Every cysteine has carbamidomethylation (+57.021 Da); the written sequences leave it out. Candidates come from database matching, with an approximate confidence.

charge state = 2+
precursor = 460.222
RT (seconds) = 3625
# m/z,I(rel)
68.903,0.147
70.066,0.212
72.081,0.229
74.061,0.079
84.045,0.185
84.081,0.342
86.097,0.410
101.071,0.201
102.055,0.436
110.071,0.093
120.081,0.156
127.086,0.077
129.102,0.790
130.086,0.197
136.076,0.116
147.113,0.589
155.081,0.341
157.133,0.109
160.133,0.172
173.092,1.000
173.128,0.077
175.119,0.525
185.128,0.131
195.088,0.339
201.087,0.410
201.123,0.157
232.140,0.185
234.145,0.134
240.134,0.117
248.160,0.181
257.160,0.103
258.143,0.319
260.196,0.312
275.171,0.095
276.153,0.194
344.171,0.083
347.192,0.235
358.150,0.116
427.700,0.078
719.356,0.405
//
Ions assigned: 84.045 imm E-H2O; 84.081 imm K-NH3; 86.097 imm L/I; 102.055 imm E; 129.102 y1-H2O+; 130.086 y1-NH3+; 147.113 y1+; 173.092 a2+; 201.087 b2+; 258.143 y2-H2O+; 276.153 y2+; 347.192 y3+; 719.356 y7+
Plausible peptides:
- AEGSDLAEK | 99%
Chemical formula: C37H62N10O17
Theoretical neutral mass: 918.4294 Da
Intensity explained: 55%
Bond coverage: 4 of 8
Protein match: Dolichyl-diphosphooligosaccharide--protein glycosyltransferase subunit 1 (rpn1, Q8AYB9)
Species: Danio rerio
Observed mass: 918.429 Da
Stretches of unproven order: A1-E2, G3-L6

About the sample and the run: organism=Danio rerio. The protease here was trypsin. Acquisition instrument: Q Exactive.